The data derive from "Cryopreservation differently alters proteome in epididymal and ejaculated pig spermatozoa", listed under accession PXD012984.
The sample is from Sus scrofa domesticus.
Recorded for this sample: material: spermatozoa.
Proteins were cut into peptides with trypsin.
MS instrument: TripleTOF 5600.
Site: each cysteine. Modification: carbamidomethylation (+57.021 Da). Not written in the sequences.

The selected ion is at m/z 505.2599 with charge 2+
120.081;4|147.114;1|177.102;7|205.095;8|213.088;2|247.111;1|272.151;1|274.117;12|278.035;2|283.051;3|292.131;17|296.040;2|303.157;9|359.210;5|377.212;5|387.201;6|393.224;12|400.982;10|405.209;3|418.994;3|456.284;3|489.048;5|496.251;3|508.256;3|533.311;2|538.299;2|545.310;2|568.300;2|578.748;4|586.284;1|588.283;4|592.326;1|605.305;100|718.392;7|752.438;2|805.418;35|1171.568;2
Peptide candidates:
1) GFSIPDAFR | very high
Modifications: none
Monoisotopic mass: 1008.5029 Da
Error: +2.3 ppm
Cleavages seen: 5 of 8
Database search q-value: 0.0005
Source protein: Chloride intracellular channel protein (CLIC1, A0A0B8S0A2)
Location: 196-204
Neutral mass: 1008.505 Da
Assigned peaks:
120.081;4 imm. F|147.114;1 ?|177.102;7 a2|205.095;8 b2|213.088;2 internal-PD|247.111;1 ?|272.151;1 ?|274.117;12 b3-H2O|278.035;2 ?|283.051;3 ?|292.131;17 b3|296.040;2 ?|303.157;9 y5++|359.210;5 ?|377.212;5 ?|387.201;6 b4-H2O|393.224;12 y3|400.982;10 ?|405.209;3 b4|418.994;3 ?|456.284;3 ?|489.048;5 ?|496.251;3 prec-H2O++|508.256;3 y4|533.311;2 ?|538.299;2 ?|545.310;2 ?|568.300;2 ?|578.748;4 ?|586.284;1 ?|588.283;4 y5-NH3|592.326;1 ?|605.305;100 y5|718.392;7 y6|752.438;2 ?|805.418;35 y7|1171.568;2 ?